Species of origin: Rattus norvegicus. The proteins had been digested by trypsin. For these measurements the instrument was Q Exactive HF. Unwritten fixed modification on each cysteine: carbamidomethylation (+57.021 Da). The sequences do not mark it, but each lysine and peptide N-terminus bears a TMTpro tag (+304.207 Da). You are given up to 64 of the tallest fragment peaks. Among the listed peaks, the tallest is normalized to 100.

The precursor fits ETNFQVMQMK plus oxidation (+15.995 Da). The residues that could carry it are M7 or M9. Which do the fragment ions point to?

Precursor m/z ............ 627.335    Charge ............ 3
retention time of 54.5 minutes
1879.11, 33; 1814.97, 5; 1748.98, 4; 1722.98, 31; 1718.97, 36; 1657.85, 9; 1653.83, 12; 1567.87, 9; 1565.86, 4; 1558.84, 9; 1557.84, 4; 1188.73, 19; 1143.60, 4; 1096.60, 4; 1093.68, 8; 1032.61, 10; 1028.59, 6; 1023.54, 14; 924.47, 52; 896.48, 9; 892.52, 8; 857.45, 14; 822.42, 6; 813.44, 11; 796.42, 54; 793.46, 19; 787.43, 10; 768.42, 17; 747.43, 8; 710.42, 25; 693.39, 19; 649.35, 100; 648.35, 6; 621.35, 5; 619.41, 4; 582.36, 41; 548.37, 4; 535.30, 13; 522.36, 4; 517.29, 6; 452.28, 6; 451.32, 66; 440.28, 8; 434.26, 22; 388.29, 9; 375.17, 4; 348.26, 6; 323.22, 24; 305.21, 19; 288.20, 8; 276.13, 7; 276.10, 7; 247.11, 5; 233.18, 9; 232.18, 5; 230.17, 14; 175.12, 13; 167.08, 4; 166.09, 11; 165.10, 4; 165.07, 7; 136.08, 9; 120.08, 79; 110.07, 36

The location is M7: ETNFQVM(ox)QMK. The modification must be on M7, not on M9, to fit y(2) at 582.36 and y(3) at 710.42.

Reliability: 99%
Assigned peaks:
- 120.08: Imm-F
- 247.11: int(VM(ox))
- 276.10: int(M(ox)Q)
- 276.13: int(FQ)
- 305.21: whole tag
- 375.17: int(QVM(ox))
- 434.26: b(1)
- 451.32: y(1)
- 517.29: b(2)-18
- 535.30: b(2)
- 582.36: y(2)
- 621.35: a(3)
- 649.35: b(3)
- 693.39: y(3)-17
- 710.42: y(3)
- 768.42: a(4)
- 793.46: y(4)-64
- 796.42: b(4)
- 857.45: y(4)
- 892.52: y(5)-64
- 896.48: a(5)
- 924.47: b(5)
- 1023.54: b(6)